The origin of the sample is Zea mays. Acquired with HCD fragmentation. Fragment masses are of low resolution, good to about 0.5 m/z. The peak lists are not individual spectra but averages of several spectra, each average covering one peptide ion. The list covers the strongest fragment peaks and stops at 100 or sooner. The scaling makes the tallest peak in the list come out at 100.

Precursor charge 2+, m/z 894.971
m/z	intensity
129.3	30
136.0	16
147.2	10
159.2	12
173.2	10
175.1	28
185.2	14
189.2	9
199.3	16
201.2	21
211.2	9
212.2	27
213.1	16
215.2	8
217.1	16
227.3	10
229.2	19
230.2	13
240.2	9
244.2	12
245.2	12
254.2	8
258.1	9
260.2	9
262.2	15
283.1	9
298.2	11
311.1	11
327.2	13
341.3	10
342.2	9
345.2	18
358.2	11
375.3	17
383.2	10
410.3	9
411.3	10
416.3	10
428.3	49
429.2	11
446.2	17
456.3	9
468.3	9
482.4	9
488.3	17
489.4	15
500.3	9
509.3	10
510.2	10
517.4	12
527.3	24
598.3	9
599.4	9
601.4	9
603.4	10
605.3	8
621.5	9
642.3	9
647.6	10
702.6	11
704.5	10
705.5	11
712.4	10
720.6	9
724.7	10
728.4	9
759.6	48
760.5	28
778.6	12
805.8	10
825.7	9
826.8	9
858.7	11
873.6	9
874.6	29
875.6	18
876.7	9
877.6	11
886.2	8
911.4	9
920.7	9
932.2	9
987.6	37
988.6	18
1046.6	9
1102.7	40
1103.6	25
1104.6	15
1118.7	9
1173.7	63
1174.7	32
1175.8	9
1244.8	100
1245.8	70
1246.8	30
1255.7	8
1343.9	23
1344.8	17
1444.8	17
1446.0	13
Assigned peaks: 175.1 (y(1)+ +R) | 262.2 (y(2)+ +S) | 375.3 (y(3)+ +I) | 488.3 (y(4)+ +L) | 601.4 (y(5)+ +L) | 702.6 (y(6)+ +T) | 759.6 (y(7)+ +G) | 874.6 (y(8)+ +D) | 987.6 (y(9)+ +L) | 1102.7 (y(10)+ +D) | 1173.7 (y(11)+ +A) | 1244.8 (y(12)+ +A) | 1343.9 (y(13)+ +V) | 1444.8 (y(14)+ +T) | 217.1 (b(2)+ +SE) | 345.2 (b(3)+ +Q) | 446.2 (b(4)+ +T) | 244.2 (y(2)-H2O+) | 358.2 (y(3)-NH3+) | 327.2 (b(3)-H2O+) | 428.3 (b(4)-H2O+) | 527.3 (b(5)-H2O+) | 598.3 (b(6)-H2O+) | 189.2 (a(2)+) | 517.4 (a(5)+) | 886.2 (precursor-H2O++) | 760.5 (y(7)+ isotope) | 875.6 (y(8)+ isotope) | 988.6 (y(9)+ isotope) | 1103.6 (y(10)+ isotope) | 1174.7 (y(11)+ isotope) | 1245.8 (y(12)+ isotope) | 1344.8 (y(13)+ isotope) | 1446.0 (y(14)+ isotope)
Assignment: SEQTVAADLDGTLLISR - 0.99
Molecular formula: C75H129N21O29
Calculated monoisotopic mass: 1787.9265 Da
Cleavages seen: 15 of 16
Order taken from the database: S1-E2